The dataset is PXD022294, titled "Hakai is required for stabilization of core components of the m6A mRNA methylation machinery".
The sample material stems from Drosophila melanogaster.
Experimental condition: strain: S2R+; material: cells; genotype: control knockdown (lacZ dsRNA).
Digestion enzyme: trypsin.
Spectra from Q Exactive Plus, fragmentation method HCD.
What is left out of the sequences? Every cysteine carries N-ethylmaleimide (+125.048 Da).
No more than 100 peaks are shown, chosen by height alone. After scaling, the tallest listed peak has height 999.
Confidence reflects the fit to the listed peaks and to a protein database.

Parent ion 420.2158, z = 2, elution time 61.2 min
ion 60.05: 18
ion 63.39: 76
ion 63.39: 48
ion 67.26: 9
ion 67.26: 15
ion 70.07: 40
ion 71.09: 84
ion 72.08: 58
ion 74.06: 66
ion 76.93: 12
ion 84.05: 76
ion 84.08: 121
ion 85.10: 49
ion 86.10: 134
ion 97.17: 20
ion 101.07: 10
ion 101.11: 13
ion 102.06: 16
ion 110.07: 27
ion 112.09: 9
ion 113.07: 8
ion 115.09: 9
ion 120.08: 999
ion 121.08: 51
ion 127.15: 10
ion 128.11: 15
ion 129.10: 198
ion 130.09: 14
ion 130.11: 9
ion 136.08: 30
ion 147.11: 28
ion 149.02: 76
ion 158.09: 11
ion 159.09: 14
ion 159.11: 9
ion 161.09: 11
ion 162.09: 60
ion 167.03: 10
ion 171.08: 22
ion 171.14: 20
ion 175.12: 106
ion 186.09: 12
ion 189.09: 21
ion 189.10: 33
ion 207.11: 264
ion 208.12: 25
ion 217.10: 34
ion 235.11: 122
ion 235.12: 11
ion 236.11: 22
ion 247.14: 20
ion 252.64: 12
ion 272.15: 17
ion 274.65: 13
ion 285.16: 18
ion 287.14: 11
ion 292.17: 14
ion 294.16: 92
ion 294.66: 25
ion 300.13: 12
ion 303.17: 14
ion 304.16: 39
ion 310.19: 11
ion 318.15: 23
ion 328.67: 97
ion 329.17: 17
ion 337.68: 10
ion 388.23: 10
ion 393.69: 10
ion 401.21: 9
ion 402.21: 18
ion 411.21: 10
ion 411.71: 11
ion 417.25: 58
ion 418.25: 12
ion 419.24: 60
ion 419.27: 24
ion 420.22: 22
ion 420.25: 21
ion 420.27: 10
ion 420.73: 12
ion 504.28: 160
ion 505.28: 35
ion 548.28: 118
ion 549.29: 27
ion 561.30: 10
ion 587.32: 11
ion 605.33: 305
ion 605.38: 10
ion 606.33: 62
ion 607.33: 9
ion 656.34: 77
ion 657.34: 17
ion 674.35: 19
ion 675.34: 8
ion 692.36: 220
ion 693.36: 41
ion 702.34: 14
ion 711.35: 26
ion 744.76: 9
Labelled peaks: 175.12 y1 +R; 304.16 y2 +E; 417.25 y3 +I; 504.28 y4 +S; 252.64 y4(2+); 605.33 y5 +T; 303.17 y5(2+); 692.36 y6 +S; 235.11 b2 +FS; 158.09 y1-NH3; 287.14 y2-NH3; 587.32 y5-H2O; 294.16 y5-H2O(2+); 674.35 y6-H2O; 337.68 y6-H2O(2+); 217.10 b2-H2O; 318.15 b3-H2O; 207.11 a2; 411.21 precursor-H2O(2+); 161.09 int(ST-CO); 171.08 int(ST-H2O); 189.09 int(ST); 60.05 Imm-S; 74.06 Imm-T; 84.05 Imm-E-H2O; 86.10 Imm-L/I; 102.06 Imm-E; 112.09 Imm-R-NH3; 120.08 Imm-F; 121.08 Imm-F 13C; 208.12 a2 13C; 236.11 b2 13C; 294.66 y5-H2O(2+) 13C; 418.25 y3 13C; 505.28 y4 13C; 606.33 y5 13C; 607.33 y5 13C2; 693.36 y6 13C
Proposed peptides:
- FSTSIER (near certain, 99%)
Monoisotopic mass: 838.4185 Da
Backbone bonds with an ion: 6 of 6
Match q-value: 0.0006
Protein: E3 SUMO-protein ligase RanBP2 (Nup358, A0A0B4K7J2)
Position in protein: 280-286